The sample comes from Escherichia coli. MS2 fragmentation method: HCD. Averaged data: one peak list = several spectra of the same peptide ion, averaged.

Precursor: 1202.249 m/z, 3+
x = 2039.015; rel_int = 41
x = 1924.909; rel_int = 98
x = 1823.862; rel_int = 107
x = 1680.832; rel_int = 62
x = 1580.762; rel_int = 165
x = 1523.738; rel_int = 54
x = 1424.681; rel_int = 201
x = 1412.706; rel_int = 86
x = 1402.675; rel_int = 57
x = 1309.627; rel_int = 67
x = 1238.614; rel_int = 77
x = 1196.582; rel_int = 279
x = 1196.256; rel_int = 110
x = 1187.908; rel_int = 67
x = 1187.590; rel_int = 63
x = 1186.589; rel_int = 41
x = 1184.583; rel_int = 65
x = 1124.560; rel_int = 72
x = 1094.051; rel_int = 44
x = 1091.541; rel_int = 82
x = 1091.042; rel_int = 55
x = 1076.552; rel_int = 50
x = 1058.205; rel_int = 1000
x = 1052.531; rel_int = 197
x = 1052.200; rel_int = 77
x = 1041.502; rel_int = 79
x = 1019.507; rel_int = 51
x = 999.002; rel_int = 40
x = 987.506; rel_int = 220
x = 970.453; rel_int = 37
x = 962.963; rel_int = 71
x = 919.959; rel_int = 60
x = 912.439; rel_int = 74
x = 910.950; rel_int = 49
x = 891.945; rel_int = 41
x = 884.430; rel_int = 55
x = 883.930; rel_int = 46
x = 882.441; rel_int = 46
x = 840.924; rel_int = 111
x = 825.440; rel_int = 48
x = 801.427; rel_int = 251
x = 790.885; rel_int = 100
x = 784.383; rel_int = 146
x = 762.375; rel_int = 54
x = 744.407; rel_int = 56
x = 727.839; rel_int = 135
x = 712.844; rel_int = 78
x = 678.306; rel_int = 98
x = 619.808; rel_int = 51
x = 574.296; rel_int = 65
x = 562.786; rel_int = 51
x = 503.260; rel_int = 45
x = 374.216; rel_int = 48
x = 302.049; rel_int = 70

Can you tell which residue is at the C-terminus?
That is arginine (R).

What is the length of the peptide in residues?
33 residues.

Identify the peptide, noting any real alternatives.
TSEDPRFHAGQEVLLTGWGVGENHWGGLAEQAR
Confidence: 99%
Runners-up: none found

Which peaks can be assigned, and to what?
{"precursor-NH3+++": 1196.582, "y8": 801.427, "y9": 987.506, "y13": 1424.681, "y15": 1580.762, "b14++": 784.383, "b13++": 727.839, "b15++": 840.924, "precursor-H2O+++": 1196.256, "y17": 1823.862, "y15++": 790.885, "y18": 1924.909, "b12++": 678.306, "b20++ isotope": 1091.541, "y13++": 712.844, "y11": 1238.614, "y17++": 912.439, "y10": 1124.560, "y18++": 962.963, "b24++": 1309.627, "y5": 574.296, "b15": 1680.832, "b17++": 919.959, "b25++": 1402.675, "y7": 744.407, "b20++": 1091.042, "y16++ isotope": 884.430, "y14": 1523.738, "y14++": 762.375, "y19++": 1019.507, "y10++": 562.786, "y11++": 619.808, "b17-H2O++": 910.950, "y3": 374.216, "b16-H2O++": 882.441, "y16++": 883.930, "y4": 503.260, "b8": 970.453}